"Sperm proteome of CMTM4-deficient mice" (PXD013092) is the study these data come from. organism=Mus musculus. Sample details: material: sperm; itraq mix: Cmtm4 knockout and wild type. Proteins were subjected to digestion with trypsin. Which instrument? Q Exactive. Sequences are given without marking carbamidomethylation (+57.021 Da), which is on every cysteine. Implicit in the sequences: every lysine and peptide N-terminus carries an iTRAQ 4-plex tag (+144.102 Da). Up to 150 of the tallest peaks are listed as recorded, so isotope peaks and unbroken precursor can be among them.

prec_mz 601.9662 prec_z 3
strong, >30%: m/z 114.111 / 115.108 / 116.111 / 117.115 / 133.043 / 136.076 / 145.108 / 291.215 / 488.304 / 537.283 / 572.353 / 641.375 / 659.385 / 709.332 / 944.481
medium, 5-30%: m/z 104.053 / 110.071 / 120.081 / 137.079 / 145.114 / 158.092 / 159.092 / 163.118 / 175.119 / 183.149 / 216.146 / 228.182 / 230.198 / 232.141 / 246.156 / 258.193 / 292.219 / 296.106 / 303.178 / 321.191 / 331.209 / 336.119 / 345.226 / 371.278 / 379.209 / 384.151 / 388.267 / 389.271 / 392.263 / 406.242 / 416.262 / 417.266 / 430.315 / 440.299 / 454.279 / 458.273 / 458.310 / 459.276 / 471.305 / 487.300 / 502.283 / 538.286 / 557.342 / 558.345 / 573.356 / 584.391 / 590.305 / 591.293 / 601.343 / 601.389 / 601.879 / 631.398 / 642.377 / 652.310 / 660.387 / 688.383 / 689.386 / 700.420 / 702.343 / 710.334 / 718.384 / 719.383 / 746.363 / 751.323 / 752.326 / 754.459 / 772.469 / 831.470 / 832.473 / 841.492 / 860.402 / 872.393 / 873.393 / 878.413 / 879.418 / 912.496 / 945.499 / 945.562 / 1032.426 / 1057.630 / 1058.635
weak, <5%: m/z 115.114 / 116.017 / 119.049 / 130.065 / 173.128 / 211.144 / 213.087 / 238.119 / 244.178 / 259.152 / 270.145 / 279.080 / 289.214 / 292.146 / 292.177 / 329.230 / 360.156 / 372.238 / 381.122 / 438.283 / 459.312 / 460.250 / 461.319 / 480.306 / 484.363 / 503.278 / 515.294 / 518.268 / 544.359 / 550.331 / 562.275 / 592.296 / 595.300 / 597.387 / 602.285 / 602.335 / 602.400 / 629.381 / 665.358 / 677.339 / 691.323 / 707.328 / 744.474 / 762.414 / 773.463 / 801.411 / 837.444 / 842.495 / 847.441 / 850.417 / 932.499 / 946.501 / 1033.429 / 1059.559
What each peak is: [(291.215, "y(1)"), (136.076, "imm. Y"), (117.115, "reporter"), (116.111, "reporter"), (114.111, "reporter"), (115.108, "reporter"), (659.385, "b(5)"), (145.108, "tag ion"), (572.353, "b(4)"), (709.332, "y(5)"), (641.375, "b(5)-H2O"), (537.283, "y(3)"), (133.043, "imm. C(cam)"), (258.193, "b(1)"), (872.393, "y(6)"), (406.242, "y(2)"), (458.310, "b(3)"), (754.459, "b(6)-H2O"), (652.310, "y(4)"), (230.198, "a(1)"), (772.469, "b(6)"), (660.387, "b(5) M+1"), (345.226, "b(2)"), (1032.426, "y(7)"), (573.356, "b(4) M+1"), (710.334, "y(5) M+1"), (430.315, "a(3)"), (642.377, "b(5)-H2O M+1"), (873.393, "y(6) M+1"), (440.299, "b(3)-H2O"), (104.053, "imm. M"), (292.219, "y(1) M+1"), (336.119, "int(YGD)"), (137.079, "imm. Y M+1"), (538.286, "y(3) M+1"), (544.359, "a(4)"), (744.474, "a(6)"), (691.323, "y(5)-H2O"), (932.499, "b(7)"), (381.122, "int(CYG)"), (115.114, "reporter"), (459.312, "b(3) M+1"), (1033.429, "y(7) M+1")]
Top hit: ISLNSLCYGDMDK (prob. 99%)
Mass error: -1.0 ppm | Intensity explained: 58% | Organism: Mus musculus | Precursor neutral mass: 1802.877 Da | Order not shown by the fragments: none